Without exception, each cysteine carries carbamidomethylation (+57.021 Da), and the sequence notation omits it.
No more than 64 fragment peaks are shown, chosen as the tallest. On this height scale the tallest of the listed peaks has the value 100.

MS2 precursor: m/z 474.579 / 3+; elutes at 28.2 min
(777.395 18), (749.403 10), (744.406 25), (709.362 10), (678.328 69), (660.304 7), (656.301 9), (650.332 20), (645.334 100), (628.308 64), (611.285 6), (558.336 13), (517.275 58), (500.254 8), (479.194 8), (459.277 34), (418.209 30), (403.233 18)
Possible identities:
1. KAW(+31.99)PYVQNDLR [85%]
Elemental formula: C64H96N18O19; Backbone bonds with an ion: 5 of 10; Observed mass: 1420.715 Da
Assignments:
(777.395 18) b6, (749.403 10) a6, (744.406 25) y6, (709.362 10) unassigned, (678.328 69) b5, (660.304 7) unassigned, (656.301 9) unassigned, (650.332 20) a5, (645.334 100) y5, (628.308 64) y5-NH3, (611.285 6) unassigned, (558.336 13) unassigned, (517.275 58) y4, (500.254 8) y4-NH3, (479.194 8) int. W(+31.99)PY, (459.277 34) unassigned, (418.209 30) b3, (403.233 18) y3

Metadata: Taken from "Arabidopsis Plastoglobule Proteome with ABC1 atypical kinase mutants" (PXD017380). Sample species: Arabidopsis thaliana. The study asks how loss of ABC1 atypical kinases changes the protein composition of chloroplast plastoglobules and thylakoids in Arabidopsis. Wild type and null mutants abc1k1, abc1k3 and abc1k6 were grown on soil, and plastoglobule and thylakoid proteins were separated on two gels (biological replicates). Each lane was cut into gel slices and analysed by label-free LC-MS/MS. Sample conditions: strain: Col-0; time: 2.5 weeks growth; medium: soil, 16 hour photoperiod. The protease here was trypsin. Note that the instrument was Q Exactive.